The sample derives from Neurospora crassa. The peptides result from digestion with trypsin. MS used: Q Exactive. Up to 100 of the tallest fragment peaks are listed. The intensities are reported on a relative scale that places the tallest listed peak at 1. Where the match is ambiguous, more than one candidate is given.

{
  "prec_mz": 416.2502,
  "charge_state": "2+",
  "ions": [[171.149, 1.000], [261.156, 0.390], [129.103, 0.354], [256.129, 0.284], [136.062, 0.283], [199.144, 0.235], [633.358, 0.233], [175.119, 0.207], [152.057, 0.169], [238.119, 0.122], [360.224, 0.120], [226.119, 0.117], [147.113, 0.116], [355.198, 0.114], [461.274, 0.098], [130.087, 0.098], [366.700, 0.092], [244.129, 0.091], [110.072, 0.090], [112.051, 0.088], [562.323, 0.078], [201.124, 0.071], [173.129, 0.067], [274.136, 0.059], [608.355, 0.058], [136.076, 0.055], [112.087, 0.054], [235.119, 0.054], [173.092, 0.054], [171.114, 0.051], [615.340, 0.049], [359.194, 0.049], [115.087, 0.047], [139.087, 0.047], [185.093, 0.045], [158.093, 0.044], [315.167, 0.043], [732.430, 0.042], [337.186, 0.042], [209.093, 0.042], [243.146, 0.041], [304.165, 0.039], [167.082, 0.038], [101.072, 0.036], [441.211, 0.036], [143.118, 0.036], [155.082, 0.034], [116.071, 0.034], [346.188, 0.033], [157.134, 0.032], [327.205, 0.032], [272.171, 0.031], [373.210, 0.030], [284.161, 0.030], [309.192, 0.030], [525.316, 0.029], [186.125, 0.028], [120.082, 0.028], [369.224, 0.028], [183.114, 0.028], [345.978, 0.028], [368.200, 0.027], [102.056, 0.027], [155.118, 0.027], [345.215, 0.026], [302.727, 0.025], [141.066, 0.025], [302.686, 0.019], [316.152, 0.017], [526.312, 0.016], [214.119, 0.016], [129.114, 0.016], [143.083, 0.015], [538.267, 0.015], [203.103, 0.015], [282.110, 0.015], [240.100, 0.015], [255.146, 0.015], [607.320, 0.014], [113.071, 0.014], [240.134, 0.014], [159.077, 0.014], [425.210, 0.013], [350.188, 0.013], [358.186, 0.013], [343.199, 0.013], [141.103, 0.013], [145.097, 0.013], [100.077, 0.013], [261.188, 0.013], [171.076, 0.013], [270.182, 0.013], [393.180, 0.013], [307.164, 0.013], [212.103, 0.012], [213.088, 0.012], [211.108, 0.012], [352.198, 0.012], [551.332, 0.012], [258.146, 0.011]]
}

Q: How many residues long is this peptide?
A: Number of residues: 8.

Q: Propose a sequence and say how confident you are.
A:
#1 VVATTVNK: 99%

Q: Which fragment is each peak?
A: 129.103 -> y_1-H2O, 130.087 -> y_1-NH3, 147.113 -> y_1, 171.149 -> a_2, 199.144 -> b_2, 243.146 -> y_2-H2O, 244.129 -> y_2-NH3, 261.156 -> y_2, 270.182 -> b_3, 315.167 -> internal TVN, 343.199 -> y_3-NH3, 360.224 -> y_3, 373.210 -> internal VATT, 461.274 -> y_4, 562.323 -> y_5, 615.340 -> y_6-H2O, 633.358 -> y_6, 732.430 -> y_7

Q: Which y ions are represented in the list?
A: y1, y2, y3, y4, y5, y6 and y7.